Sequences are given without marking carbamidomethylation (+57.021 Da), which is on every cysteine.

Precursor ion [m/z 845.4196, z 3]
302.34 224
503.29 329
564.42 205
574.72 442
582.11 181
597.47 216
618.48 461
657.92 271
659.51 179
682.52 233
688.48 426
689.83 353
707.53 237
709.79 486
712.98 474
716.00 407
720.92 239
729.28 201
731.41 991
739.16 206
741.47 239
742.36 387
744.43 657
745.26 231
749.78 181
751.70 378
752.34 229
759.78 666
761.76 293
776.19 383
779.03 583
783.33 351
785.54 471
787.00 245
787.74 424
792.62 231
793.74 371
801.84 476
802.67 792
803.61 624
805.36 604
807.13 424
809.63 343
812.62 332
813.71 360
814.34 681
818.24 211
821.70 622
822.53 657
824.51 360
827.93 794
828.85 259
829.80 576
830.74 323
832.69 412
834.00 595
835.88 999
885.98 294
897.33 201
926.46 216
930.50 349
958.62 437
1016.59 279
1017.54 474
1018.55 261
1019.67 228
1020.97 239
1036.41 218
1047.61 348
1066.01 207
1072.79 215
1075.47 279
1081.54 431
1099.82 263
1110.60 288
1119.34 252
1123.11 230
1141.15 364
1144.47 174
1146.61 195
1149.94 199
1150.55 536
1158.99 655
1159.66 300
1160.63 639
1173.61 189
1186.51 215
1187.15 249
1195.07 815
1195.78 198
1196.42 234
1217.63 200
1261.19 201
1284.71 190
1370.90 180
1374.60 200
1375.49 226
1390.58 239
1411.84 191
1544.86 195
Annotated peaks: y5 (503.29), y6 (618.48), y13 2+ (659.51), y7 (731.41), b8 (742.36), y15 2+ (744.43), b16 2+ (759.78), y8 (802.67), y18 2+ (897.33), y9 (930.50), b21 2+ (1016.59), y10 (1017.54), y10 iso1 (1018.55), b11 (1047.61), b24 2+ (1158.99), b12 (1160.63), y24 2+ (1173.61), b13 (1217.63), y14 (1374.60)
Candidates:
* STGKPSIASMSLGGDQSQALDDAVAK, probability 0.99
Modified residues: none
Monoisotopic mass: 2533.2330 Da
Precursor mass error: +1.6 ppm
Explained intensity: 23%
Bond coverage: 12 of 25
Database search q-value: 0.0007
Species: Serendipita vermifera
Observed mass: 2533.237 Da
Order not shown by the fragments: S1-T2, G3-A8, S9-S11, G14-Q16, D22-V24, A25-K26

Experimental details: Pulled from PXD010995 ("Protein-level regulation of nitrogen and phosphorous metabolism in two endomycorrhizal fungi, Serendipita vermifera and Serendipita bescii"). The sample originates from Serendipita vermifera MAFF 305830. Sample details: method: 2D LC-MS/MS, LTQ Orbitrap. Proteins were proteolysed with trypsin. Fragments were measured at unit resolution, so match them within 0.5 m/z.